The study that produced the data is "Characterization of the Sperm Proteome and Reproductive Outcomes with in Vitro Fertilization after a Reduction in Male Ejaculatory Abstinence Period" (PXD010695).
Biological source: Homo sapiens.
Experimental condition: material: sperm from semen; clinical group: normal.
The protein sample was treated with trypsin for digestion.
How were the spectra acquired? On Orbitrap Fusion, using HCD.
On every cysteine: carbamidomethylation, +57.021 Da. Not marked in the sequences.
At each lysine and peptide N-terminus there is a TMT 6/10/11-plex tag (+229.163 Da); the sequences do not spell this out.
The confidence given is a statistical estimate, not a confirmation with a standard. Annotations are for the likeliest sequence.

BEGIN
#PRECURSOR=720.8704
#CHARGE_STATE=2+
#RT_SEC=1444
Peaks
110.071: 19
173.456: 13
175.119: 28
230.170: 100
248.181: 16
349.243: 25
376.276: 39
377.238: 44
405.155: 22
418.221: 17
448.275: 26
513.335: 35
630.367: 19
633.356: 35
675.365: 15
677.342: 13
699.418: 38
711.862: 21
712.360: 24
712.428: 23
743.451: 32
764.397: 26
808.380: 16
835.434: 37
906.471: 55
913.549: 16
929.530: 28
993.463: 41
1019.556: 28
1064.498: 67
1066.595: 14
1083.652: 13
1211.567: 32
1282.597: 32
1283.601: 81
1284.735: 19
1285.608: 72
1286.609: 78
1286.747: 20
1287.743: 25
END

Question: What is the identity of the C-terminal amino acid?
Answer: The residue is arginine (R).

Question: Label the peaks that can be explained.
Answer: 175.119 -> y(1) +R; 677.342 -> y(6); 808.380 -> y(7) +M; 993.463 -> y(9) +GQ; 1064.498 -> y(10) +A; 377.238 -> b(1) +F; 448.275 -> b(2) +A; 633.356 -> b(4) +GQ; 764.397 -> b(5) +M; 835.434 -> b(6) +A; 906.471 -> b(7) +A; 1019.556 -> b(8) +L; 405.155 -> y(3)-NH3; 349.243 -> a(1); 711.862 -> precursor-H2O++; 712.360 -> precursor-NH3++; 230.170 -> whole tag

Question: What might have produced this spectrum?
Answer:
* FAGQMAALCSR (prob. 99%)
Probable second peptide in the scan: EGLTLWHK (2+, m/z 721.43): 376.276 -> y(1); 513.335 -> y(2); 630.367 -> b(4); 699.418 -> y(3); 743.451 -> b(5); 913.549 -> y(5); 929.530 -> b(6); 1066.595 -> b(7); 1083.652 -> y(7)